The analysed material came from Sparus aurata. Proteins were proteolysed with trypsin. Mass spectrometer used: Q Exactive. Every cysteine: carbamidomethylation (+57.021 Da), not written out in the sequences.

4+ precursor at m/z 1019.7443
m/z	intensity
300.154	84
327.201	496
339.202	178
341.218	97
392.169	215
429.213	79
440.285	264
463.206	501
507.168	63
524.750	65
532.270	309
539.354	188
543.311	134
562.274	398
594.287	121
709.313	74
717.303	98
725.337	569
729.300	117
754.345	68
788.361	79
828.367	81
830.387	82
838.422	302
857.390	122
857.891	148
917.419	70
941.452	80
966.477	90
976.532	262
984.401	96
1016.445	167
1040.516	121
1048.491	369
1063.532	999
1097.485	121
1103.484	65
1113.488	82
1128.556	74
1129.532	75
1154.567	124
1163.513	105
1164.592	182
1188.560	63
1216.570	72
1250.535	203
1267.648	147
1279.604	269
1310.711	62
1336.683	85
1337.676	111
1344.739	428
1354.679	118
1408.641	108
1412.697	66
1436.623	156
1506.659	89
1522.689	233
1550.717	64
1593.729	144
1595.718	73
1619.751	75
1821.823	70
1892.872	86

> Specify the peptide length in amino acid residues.
Length: 36 residues.

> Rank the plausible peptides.
NLVLVDEQENLSPIMSCQIADLANEDTPQLYVACGR (99%)

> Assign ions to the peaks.
y(3) +CGR (392.169), y(4) +A (463.206), y(5) +V (562.274), y(6) +Y (725.337), y(7) +L (838.422), y(8) +Q (966.477), y(9) +P (1063.532), y(9)++ (532.270), y(11) +DT (1279.604), y(12) +E (1408.641), y(13) +N (1522.689), y(14) +A (1593.729), y(16) +DL (1821.823), y(17) +A (1892.872), b(3) +NLV (327.201), b(4) +L (440.285), b(5) +V (539.354), b(9) (1040.516), b(10) +N (1154.567), b(11) +L (1267.648), b(12) +S (1354.679), y(14)-H2O++ (788.361), internal-IAD (300.154), internal-PQL (339.202), internal-SPIM (429.213), internal-MSCQ (507.168), internal-PIMSCQ (717.303)

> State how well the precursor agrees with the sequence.
Against the calculated m/z of 1019.7407, the error is +3.5 ppm.

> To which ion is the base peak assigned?
The signal at m/z 1063.532 corresponds to y(9), namely the last 9 residues (PQLYVACGR), charge 1+.

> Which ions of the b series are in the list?
b3, b4, b5, b9, b10, b11 and b12.